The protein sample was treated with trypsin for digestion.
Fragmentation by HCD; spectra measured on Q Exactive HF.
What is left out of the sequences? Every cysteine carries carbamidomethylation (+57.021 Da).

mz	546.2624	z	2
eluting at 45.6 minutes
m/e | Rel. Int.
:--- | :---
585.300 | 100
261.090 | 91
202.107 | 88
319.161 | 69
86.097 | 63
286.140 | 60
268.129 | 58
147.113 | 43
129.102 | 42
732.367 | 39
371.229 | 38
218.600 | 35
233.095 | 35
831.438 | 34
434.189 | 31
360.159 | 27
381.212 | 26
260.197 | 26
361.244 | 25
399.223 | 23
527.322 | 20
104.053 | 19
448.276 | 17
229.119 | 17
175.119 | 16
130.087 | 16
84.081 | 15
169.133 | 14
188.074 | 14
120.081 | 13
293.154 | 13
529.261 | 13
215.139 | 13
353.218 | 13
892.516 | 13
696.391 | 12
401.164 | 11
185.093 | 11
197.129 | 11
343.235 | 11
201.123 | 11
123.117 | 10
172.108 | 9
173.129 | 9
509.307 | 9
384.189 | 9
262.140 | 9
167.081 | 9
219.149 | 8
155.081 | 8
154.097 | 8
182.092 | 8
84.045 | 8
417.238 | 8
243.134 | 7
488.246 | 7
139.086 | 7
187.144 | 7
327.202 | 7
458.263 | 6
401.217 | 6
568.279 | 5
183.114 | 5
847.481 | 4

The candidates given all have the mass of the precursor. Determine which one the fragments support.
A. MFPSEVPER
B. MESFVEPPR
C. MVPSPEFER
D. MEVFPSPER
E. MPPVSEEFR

The answer is D.

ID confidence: very strong
Peak labels:
585.300	y5
261.090	b2
732.367	y6
233.095	a2
831.438	y7
360.159	b3
104.053	imm(M)
175.119	y1
120.081	imm(F)
293.154	y5²⁺
384.189	y3-NH3
84.045	imm(E-H2O)
488.246	y4
401.217	y3
568.279	y5-NH3